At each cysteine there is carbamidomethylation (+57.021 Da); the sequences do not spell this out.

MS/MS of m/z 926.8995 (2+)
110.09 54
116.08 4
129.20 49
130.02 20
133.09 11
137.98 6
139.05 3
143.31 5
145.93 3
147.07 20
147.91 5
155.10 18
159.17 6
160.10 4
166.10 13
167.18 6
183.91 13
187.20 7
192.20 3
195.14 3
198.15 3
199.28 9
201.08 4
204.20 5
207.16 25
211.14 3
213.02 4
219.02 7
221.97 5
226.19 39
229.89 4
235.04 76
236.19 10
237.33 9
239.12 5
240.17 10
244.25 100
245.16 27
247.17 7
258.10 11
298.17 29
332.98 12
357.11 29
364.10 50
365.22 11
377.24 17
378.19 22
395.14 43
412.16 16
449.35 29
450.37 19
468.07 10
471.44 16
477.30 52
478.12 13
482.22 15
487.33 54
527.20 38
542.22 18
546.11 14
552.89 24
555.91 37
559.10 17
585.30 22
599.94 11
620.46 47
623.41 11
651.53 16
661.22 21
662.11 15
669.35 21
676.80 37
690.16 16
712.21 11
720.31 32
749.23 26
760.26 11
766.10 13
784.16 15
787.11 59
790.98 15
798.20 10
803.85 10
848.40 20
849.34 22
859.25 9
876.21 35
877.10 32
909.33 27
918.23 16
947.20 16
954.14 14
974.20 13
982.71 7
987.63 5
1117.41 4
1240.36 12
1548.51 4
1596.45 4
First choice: CPHCNDYWPHEIPK
ID confidence: 99%
Other candidates: nothing close
Elemental formula: C82H113N23O23S2; Theoretical neutral mass: 1851.7821 Da; Bonds covered: 10 of 13; Neutral mass: 1851.784 Da; Order not shown by the fragments: C1-P2, C4-N5, H10-E11
Fragment annotation: y(2)+ at 244.25; imm H at 110.09; y(1)-H2O+ at 129.20; b(3)+ at 395.14; y(2)-H2O+ at 226.19; a(4)+ at 527.20; y(6)+ at 720.31; y(3)+ at 357.11; b(5)+ at 669.35; y(1)+ at 147.07; b(3)-H2O+ at 377.24; b(7)+ at 947.20; b(6)+ at 784.16; b(6)-H2O+ at 766.10; a(1)+ at 133.09; y(5)+ at 623.41; b(2)+ at 258.10; b(2)-H2O+ at 240.17; imm W at 159.17; a(2)+ at 229.89

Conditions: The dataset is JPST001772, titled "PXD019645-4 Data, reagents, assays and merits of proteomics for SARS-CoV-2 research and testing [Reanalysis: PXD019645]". Cell lysates digested, fractionated, analysed by LC-MS/MS on an Orbitrap Fusion Lumos. Cleavage enzyme: trypsin. Source instrument: Orbitrap Fusion Lumos. Fragments were measured at unit resolution, so match them within 0.5 m/z.